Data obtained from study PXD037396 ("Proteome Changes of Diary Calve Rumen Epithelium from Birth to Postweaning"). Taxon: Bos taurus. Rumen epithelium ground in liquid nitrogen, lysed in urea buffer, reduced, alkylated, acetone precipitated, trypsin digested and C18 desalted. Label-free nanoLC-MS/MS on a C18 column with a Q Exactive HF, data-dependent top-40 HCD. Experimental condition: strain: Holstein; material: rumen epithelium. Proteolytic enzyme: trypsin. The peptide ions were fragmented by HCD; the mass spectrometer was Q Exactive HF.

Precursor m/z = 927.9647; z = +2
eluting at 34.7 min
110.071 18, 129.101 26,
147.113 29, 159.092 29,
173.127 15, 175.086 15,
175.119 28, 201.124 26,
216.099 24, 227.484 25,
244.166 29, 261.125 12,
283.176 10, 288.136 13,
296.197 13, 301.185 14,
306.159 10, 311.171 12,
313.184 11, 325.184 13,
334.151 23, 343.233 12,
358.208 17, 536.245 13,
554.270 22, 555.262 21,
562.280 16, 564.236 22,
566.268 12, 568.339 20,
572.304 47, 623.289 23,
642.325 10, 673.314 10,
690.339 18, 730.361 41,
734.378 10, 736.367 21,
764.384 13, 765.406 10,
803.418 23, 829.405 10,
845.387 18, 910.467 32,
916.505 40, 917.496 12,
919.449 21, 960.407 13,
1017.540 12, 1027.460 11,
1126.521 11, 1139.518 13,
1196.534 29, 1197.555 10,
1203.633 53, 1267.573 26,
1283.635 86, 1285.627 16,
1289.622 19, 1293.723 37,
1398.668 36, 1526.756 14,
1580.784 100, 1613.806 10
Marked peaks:
  175.119 y1 +R
  730.361 y6
  845.387 y7 +D
  960.407 y8 +D
  1283.635 y11 +PLL
  642.325 y11(2+)
  1398.668 y12 +D
  1526.756 y13 +K
  216.099 b3 +AGS
  572.304 b6 +LKD
  311.171 b4-H2O
  765.406 b8-NH3
  919.449 precursor-NH3(2+)
  110.071 imm H
Possible identities:
* AGSLKDPLLDDHGDFVR: 99%
Molecular formula: C81H127N23O27
Monoisotopic mass: 1853.9272 Da
Precursor mass error: -6.6 ppm
Explained intensity: 27%
Protein's organism: Bos taurus
Measured neutral mass: 1853.915 Da